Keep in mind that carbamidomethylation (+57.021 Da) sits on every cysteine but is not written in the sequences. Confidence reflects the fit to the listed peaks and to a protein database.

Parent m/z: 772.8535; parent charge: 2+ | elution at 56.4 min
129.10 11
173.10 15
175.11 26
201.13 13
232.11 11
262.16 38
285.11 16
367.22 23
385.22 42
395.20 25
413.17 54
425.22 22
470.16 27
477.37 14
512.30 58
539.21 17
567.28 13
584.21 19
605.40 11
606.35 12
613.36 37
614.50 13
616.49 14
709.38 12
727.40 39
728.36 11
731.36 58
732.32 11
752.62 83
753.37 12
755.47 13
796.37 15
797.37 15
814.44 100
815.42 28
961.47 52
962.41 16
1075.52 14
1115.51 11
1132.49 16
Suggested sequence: [Gln->pyro-Glu]-QTSLGNFSNTSYSR
ID confidence: 0.99
Other candidates: nothing close
PTMs: cyclisation to pyroglutamate on the N-terminus
Theoretical neutral mass: 1543.6903 Da
Intensity explained: 74%
Annotated peaks: 175.11 = y1 | 262.16 = y2 | 425.22 = y3 | 512.30 = y4 | 613.36 = y5 | 727.40 = y6 | 814.44 = y7 | 961.47 = y8 | 1075.52 = y9 | 1132.49 = y10 | 413.17 = b4 | 470.16 = b5 | 584.21 = b6 | 731.36 = b7 | 709.38 = y6-H2O | 796.37 = y7-H2O | 797.37 = y7-NH3 | 1115.51 = y10-NH3 | 395.20 = b4-H2O | 567.28 = b6-NH3 | 385.22 = a4 | 614.50 = y5 isotope | 728.36 = y6 isotope | 732.32 = b7 isotope | 815.42 = y7 isotope | 962.41 = y8 isotope

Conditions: The study covers Rhizobium sp. Leaf68 and Sphingomonas sp. Leaf257. The protease here was trypsin. Fragmentation: HCD; instrument: Orbitrap Fusion. Fragments were measured at unit resolution, so match them within 0.5 m/z.